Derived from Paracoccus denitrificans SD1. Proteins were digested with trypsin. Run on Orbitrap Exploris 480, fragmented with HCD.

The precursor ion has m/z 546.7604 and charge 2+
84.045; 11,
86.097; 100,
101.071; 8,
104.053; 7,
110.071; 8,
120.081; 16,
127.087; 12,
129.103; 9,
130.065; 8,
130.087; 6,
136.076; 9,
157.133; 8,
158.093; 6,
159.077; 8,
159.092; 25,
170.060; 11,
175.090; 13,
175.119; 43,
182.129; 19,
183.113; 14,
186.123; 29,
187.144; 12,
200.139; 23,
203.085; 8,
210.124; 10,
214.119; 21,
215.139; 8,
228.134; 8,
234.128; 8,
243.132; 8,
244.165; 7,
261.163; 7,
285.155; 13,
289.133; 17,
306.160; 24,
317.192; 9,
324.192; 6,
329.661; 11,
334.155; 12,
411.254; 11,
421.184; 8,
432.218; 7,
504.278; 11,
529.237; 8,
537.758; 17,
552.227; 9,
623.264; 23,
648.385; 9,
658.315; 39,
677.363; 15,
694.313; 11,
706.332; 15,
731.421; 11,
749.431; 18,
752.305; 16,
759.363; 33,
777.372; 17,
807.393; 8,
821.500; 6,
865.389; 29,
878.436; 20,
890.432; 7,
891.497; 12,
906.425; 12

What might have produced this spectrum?
  WFTPEDAAR, 95%

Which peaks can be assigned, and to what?
175.12	y1
658.32	y6
759.36	y7
159.09	imm(W)
306.16	a2
537.76	parent-H2O(2+)
120.08	imm(F)
906.43	y8
334.16	b2
84.05	imm(E-H2O)
329.66	y6(2+)
317.19	y3
432.22	y4
158.09	y1-NH3

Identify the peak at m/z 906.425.
m/z: 906.425 | Ion: y8 | Description: the last 8 residues (FTPEDAAR), charge 1+

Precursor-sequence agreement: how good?
Theory gives m/z 546.7591; the error is then +2.4 ppm.

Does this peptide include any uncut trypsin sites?
The peptide contains none.

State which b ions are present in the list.
b2.